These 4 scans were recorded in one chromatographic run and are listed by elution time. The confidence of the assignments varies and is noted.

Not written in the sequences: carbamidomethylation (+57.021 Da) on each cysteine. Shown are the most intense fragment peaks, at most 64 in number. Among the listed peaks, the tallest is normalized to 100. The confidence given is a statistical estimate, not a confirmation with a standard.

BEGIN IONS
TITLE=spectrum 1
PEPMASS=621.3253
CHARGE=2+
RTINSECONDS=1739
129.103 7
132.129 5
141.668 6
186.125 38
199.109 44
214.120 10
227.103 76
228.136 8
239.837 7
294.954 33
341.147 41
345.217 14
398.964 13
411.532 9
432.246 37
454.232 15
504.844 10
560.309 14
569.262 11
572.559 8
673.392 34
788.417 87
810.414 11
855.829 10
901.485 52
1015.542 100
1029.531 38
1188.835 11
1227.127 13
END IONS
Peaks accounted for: y1-H2O 129.103, a2 199.109, b2 227.103, int. NL 228.136, b3 341.147, y3 345.217, y4 432.246, b4 454.232, y5 560.309, b5 569.262, y6 673.392, y7 788.417, b7 810.414, y8 901.485, y9 1015.542
Possible identities:
  PENLDLQSPTK - 0.99

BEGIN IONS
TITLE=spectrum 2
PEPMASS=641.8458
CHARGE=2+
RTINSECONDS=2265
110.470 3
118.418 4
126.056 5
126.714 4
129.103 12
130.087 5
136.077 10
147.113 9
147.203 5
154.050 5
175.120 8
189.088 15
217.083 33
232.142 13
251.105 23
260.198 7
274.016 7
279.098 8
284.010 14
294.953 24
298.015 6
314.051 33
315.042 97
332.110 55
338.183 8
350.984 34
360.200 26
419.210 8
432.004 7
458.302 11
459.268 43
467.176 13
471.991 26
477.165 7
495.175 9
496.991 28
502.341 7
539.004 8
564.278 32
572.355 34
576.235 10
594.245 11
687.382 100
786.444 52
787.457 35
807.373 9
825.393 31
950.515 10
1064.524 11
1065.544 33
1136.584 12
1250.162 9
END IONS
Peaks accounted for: y1 175.120, y2 232.142, y9-H2O 1065.544
Possible identities:
  [Carbamyl]-RCHVVEVKGR - 0.45
  RFDVSGYPTLK - 0.25

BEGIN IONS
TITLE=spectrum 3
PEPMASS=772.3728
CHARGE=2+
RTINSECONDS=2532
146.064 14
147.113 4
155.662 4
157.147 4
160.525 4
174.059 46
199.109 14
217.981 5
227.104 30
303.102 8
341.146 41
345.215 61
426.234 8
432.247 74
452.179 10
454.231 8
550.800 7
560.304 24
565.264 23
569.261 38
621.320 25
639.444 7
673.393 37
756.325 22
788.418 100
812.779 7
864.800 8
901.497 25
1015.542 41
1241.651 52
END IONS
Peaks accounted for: a1 146.064, y1 147.113, b1 174.059, int. PT 199.109, int. EP 227.104, b2 303.102, int. PEN 341.146, y3 345.215, int. LQSP 426.234, y4 432.247, int. PENL 454.231, y5 560.304, int. PENLD 569.261, y11^2+ 621.320, y6 673.393, b6 756.325, y7 788.418, y8 901.497, y9 1015.542, y11 1241.651
Possible identities:
  [Acetyl]-MEPENLDLQSPTK - 0.99

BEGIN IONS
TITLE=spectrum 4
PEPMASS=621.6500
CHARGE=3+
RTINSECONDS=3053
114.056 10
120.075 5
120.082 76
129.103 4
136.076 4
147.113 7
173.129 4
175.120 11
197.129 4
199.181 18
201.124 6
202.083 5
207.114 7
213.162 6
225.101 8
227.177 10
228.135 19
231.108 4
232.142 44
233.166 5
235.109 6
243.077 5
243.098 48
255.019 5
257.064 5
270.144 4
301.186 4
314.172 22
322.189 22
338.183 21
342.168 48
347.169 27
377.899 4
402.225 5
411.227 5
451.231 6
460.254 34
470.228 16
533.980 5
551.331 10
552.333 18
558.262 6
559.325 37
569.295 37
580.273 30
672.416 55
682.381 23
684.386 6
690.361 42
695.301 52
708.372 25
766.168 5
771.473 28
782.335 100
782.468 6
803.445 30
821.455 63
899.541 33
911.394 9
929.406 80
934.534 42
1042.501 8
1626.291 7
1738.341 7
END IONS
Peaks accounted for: Imm-F 120.082, int. SL-CO 173.129, y1 175.120, int. PV 197.129, int. LL-CO 199.181, int. SL 201.124, int. FS-CO 207.114, b2 225.101, int. LL 227.177, int. FS 235.109, y2 322.189, b3 338.183, b8-H2O^2+ 402.225, b8^2+ 411.227, y3 451.231, y4 580.273, b7-H2O 690.361, y5 695.301, b7 708.372, y6 782.335, b8-H2O 803.445, b8 821.455, y7-H2O 911.394, y7 929.406, b9 934.534, y8 1042.501
Possible identities:
  SHLPVSSLLFSDEEFR - 0.99

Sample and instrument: Sample origin: Homo sapiens. Spectra were acquired by HCD fragmentation.